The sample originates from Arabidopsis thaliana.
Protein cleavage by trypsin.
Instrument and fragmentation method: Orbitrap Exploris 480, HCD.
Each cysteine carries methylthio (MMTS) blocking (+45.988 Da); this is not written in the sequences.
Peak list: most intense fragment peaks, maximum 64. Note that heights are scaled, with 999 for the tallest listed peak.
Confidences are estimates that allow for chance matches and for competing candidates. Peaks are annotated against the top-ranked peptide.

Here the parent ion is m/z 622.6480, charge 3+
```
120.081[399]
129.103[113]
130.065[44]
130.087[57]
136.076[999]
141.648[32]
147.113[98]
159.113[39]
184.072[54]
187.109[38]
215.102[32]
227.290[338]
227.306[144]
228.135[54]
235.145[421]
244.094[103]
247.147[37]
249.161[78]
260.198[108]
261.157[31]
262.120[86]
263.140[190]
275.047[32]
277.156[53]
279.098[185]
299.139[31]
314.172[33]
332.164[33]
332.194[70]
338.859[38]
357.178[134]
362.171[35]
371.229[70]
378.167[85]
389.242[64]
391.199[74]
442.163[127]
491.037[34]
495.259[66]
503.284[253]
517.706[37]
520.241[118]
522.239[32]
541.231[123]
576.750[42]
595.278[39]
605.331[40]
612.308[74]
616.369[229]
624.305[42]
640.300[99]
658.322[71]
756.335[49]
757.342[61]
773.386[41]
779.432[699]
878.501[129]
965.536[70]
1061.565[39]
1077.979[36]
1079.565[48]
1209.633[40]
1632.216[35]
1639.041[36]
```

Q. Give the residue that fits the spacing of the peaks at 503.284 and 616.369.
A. The distance between the peaks is 113.085, which fits the residue mass of leucine or isoleucine (L/I), 113.084.

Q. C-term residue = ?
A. The residue is lysine (K).

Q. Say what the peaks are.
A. y1 +K = 147.113, y2 +I = 260.198, y3 +E = 389.242, y4 +N = 503.284, y5 +L = 616.369, y6 +Y = 779.432, y7 +V = 878.501, y8 +S = 965.536, b2 +VY = 263.140, b4 +YD = 541.231, b5 +V = 640.300, y1-H2O = 129.103, y1-NH3 = 130.087, y3-H2O = 371.229, y9-H2O = 1061.565, a2 = 235.145, a5 = 612.308, int SV-CO = 159.113, int SV = 187.109, int DV = 215.102, int LN = 228.135, int NE = 244.094, int VF = 247.147, int YL-CO = 249.161, int FN = 262.120, int YL = 277.156, int YD = 279.098, int LNE = 357.178, int DVF = 362.171, int YDV = 378.167, int YLN = 391.199, int YYD = 442.163, int YLNE = 520.241, F immonium = 120.081, Y immonium = 136.076

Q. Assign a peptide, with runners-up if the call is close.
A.
  VYYDVFNSVYLNEIK (0.99)

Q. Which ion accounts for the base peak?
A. The peak at m/z 136.076 comes from Y immonium, that is, the immonium ion of tyrosine.